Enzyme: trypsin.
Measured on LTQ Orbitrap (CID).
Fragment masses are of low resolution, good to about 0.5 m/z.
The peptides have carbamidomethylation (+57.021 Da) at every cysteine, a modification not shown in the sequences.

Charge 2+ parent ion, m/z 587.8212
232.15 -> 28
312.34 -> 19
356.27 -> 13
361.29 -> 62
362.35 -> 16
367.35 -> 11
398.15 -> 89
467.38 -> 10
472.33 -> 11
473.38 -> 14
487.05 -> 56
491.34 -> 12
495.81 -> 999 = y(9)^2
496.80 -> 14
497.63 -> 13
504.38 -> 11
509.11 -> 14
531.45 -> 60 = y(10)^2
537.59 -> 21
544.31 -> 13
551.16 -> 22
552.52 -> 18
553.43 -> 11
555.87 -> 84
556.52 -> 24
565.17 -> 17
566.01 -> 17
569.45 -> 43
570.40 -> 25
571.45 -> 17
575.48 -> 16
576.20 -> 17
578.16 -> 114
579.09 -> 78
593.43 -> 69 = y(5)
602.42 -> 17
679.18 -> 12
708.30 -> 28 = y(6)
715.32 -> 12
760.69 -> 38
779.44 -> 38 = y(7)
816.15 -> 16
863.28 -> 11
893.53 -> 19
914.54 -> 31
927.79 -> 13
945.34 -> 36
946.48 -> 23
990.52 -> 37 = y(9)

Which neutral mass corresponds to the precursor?
From (m/z − 1.00728) × 2 we get 1173.628 Da.

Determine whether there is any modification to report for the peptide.
No.

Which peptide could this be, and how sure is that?
IAPNADPAIHR (99%)

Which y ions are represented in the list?
y5, y6, y7, y9 and y10.